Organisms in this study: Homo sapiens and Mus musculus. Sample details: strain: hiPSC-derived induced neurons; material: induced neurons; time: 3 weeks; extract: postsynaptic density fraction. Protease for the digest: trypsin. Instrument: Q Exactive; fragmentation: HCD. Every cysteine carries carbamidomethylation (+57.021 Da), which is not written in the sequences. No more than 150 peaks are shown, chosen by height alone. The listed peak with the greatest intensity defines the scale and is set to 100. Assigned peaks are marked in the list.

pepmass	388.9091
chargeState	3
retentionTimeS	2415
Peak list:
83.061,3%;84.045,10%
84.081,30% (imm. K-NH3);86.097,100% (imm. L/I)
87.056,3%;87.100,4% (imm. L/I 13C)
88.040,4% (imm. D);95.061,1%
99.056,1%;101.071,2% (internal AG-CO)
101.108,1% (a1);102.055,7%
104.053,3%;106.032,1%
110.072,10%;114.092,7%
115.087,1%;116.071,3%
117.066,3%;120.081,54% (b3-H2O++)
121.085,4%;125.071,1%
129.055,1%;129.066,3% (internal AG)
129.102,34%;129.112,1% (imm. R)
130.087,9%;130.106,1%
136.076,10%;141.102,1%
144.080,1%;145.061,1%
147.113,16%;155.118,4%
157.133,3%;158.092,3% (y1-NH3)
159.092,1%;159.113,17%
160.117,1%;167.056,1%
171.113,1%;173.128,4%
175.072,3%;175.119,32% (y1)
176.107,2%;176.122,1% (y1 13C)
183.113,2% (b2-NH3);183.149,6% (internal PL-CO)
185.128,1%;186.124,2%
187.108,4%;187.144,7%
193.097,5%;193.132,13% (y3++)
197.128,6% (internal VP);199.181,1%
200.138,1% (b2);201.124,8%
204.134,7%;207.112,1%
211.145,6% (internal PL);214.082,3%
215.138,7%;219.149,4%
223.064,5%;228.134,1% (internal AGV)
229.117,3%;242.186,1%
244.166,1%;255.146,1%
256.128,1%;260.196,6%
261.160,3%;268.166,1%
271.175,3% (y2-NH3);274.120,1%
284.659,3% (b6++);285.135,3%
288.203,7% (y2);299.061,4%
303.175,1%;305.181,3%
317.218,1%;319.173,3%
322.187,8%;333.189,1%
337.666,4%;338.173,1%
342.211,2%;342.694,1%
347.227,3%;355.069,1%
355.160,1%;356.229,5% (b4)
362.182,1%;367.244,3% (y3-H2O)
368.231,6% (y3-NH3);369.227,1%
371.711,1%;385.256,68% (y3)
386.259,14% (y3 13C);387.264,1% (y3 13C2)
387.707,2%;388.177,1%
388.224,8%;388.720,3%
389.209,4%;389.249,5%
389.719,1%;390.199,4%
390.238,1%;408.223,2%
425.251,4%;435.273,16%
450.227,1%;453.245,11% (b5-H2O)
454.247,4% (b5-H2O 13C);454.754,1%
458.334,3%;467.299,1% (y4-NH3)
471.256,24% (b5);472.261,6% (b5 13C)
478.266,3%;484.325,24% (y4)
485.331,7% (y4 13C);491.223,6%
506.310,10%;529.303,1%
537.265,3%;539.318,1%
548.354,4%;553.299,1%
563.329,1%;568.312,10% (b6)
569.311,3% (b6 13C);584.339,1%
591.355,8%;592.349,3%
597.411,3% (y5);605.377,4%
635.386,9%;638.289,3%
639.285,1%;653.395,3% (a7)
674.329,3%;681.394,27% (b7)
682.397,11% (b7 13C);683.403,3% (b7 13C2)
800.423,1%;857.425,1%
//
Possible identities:
  KAGVDPLVPLR | 99%
Monoisotopic mass: 1163.7026 Da | Error: +2.4 ppm | Explained intensity: 56% | Backbone bonds with an ion: 8 of 10 | Neutral mass: 1163.705 Da | Residues whose order the peaks leave open: K1-A2, G3-V4